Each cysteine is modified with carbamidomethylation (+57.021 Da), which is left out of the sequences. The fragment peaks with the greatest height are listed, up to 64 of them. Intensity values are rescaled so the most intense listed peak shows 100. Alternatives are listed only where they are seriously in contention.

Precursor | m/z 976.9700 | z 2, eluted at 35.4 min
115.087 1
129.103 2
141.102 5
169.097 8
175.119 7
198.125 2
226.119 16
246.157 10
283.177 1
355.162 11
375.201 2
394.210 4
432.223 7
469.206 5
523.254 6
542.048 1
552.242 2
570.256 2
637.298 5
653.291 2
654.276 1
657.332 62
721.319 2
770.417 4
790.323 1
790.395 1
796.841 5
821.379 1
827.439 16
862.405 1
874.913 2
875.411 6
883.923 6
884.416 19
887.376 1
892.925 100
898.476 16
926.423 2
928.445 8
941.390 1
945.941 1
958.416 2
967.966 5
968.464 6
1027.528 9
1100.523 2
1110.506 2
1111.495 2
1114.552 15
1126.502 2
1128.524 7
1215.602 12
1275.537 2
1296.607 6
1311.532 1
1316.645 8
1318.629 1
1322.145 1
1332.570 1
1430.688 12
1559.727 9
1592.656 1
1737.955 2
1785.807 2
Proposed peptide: PAPQENTTSEAGLPQGEAR
Probability: 0.99
Also possible: -
Formula: C80H129N25O32
Backbone bonds with an ion: 16 of 18
Species: Homo sapiens
Measured neutral mass: 1951.925 Da
Explained peaks:
115.087 1 ?
129.103 2 ?
141.102 5 a2
169.097 8 b2
175.119 7 y1
198.125 2 int. PQ-CO
226.119 16 int. PQ
246.157 10 y2
283.177 1 ?
355.162 11 int. PQE
375.201 2 y3
394.210 4 b4
432.223 7 y4
469.206 5 int. PQEN
523.254 6 b5
542.048 1 ?
552.242 2 ?
570.256 2 int. PQENT
637.298 5 b6
653.291 2 ?
654.276 1 ?
657.332 62 y6
721.319 2 b7-NH3
770.417 4 y7
790.323 1 ?
790.395 1 ?
796.841 5 ?
821.379 1 b8-H2O
827.439 16 y8
862.405 1 ?
874.913 2 ?
875.411 6 ?
883.923 6 y17-H2O++
884.416 19 y17-NH3++
887.376 1 ?
892.925 100 y17++
898.476 16 y9
926.423 2 b9
928.445 8 y18++
941.390 1 ?
945.941 1 ?
958.416 2 ?
967.966 5 p-H2O++
968.464 6 p-NH3++
1027.528 9 y10
1100.523 2 ?
1110.506 2 ?
1111.495 2 ?
1114.552 15 y11
1126.502 2 b11
1128.524 7 ?
1215.602 12 y12
1275.537 2 ?
1296.607 6 b13
1311.532 1 ?
1316.645 8 y13
1318.629 1 ?
1322.145 1 ?
1332.570 1 ?
1430.688 12 y14
1559.727 9 y15
1592.656 1 ?
1737.955 2 ?
1785.807 2 ?

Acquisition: Sample source (organism): Homo sapiens. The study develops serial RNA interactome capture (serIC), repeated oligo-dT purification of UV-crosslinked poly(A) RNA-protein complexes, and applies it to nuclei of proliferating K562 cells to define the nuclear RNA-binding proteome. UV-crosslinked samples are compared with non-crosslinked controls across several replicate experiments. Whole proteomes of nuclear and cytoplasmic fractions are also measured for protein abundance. Sample conditions: strain: K562; material: nuclear fraction; extract: total protein; method: nanoLC-MS/MS Q Exactive Plus, data-dependent. Fragmentation method: HCD.